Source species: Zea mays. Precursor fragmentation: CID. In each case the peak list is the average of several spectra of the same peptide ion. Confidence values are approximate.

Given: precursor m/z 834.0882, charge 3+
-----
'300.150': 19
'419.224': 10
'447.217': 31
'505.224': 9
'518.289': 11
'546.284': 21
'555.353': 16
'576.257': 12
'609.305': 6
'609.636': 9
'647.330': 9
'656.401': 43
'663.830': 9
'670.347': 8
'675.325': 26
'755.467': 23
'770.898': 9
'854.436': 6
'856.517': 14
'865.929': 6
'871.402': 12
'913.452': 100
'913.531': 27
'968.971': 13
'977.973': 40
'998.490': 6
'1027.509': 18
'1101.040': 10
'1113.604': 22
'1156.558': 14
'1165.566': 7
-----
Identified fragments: {"b3": 300.150, "a4": 419.224, "b4": 447.217, "int(EFVE)": 505.224, "a5": 518.289, "b5": 546.284, "a6": 647.330, "y14++": 663.830, "b6": 675.325, "y16++": 770.898, "y8": 854.436, "y19++": 913.452, "y20-H2O++": 968.971, "y20++": 977.973, "y10": 998.490, "y21++": 1027.509, "y22++": 1101.040, "y12": 1156.558, "y23++": 1165.566}
Suggested sequence: AVEFVEPGMTLGLGTGSTAAHALDR [fairly high]
Calculated mass: 2499.2428 Da
Intensity explained: 65%
Order not fixed by the main ion series: A1-V2, P7-M9, T10-L11, G12-L13, G14-T15, G16-S17, T18-R25